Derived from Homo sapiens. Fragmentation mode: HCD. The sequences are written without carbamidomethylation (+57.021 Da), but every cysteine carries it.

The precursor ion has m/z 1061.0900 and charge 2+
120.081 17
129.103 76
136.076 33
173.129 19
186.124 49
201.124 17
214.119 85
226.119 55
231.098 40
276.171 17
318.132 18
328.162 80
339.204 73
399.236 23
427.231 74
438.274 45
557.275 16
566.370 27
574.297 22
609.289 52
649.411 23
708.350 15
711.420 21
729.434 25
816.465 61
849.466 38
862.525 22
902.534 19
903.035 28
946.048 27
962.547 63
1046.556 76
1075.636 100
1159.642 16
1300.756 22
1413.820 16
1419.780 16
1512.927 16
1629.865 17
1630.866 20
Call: NVNVFKFIIPQIVKYSPD (high, 99%)
Modifications: none | Formula: C102H157N23O26 | Calculated mass: 2120.1670 Da | Mass error: -0.7 ppm | Share of listed intensity explained: 80% | Bonds covered: 13 of 17 | Source protein: L-lactate dehydrogenase B chain (LDHB, P07195) | Species: Homo sapiens | Observed mass: 2120.165 Da | Stretches of unproven order: N1-V2, P10-Q11, K14-Y15, P17-D18
Annotation:
120.081 17 Imm-F
129.103 76 ?
136.076 33 Imm-Y
173.129 19 ?
186.124 49 a2
201.124 17 ?
214.119 85 b2
226.119 55 internal PQ
231.098 40 y2
276.171 17 internal FK
318.132 18 y3
328.162 80 b3
339.204 73 internal IPQ
399.236 23 a4
427.231 74 b4
438.274 45 internal PQIV
557.275 16 b5-NH3
566.370 27 internal PQIVK
574.297 22 b5
609.289 52 y5
649.411 23 ?
708.350 15 y6
711.420 21 ?
729.434 25 internal PQIVKY
816.465 61 ?
849.466 38 b7
862.525 22 ?
902.534 19 b15²⁺
903.035 28 b15²⁺ M+1
946.048 27 b16²⁺
962.547 63 b8
1046.556 76 y9
1075.636 100 b9
1159.642 16 y10
1300.756 22 b11
1413.820 16 b12
1419.780 16 y12
1512.927 16 ?
1629.865 17 ?
1630.866 20 ?